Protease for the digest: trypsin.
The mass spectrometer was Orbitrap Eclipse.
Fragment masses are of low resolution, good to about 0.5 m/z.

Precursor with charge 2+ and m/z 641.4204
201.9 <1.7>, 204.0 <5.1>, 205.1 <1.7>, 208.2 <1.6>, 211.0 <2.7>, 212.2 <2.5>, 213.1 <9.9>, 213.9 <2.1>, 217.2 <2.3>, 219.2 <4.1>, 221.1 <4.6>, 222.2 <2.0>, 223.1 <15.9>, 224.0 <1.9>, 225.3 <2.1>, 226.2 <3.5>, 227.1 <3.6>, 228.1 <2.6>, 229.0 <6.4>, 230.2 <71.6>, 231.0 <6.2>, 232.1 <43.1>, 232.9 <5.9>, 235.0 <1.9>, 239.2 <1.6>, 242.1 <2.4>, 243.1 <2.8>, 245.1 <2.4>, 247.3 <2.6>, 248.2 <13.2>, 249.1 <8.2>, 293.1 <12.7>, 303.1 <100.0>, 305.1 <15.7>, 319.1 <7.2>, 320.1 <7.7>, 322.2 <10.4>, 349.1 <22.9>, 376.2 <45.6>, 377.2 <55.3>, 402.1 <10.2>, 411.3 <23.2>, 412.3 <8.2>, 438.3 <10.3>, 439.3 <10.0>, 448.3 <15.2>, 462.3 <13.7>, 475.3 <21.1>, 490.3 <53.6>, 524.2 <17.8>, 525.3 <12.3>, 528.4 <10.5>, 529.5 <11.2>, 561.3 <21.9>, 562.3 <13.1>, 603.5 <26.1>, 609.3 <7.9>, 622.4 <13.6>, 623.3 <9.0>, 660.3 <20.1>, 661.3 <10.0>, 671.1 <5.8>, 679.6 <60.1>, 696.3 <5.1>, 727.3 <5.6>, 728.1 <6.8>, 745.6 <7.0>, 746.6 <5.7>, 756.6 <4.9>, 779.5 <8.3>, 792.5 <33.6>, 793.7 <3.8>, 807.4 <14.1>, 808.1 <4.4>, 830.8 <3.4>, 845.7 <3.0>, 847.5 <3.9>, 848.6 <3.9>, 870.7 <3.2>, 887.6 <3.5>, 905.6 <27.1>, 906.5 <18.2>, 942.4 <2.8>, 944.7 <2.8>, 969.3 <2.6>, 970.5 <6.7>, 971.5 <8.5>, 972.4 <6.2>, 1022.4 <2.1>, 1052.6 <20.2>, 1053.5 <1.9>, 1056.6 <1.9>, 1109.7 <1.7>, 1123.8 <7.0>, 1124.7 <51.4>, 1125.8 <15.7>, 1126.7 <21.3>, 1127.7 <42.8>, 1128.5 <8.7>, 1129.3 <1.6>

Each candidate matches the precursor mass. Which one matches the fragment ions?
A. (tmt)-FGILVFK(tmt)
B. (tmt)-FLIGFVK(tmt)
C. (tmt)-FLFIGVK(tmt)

The answer is B. Tally of matched b and y ions: 7 for A, 11 for B and 8 for C.

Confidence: very high
Labelled peaks:
349.1 a1
376.2 y1
377.2 b1
462.3 a2
475.3 y2
490.3 b2
603.5 b3
622.4 y3
660.3 b4
661.3 b4 isotope
679.6 y4
792.5 y5
807.4 b5
887.6 y6-H2O
905.6 y6
906.5 b6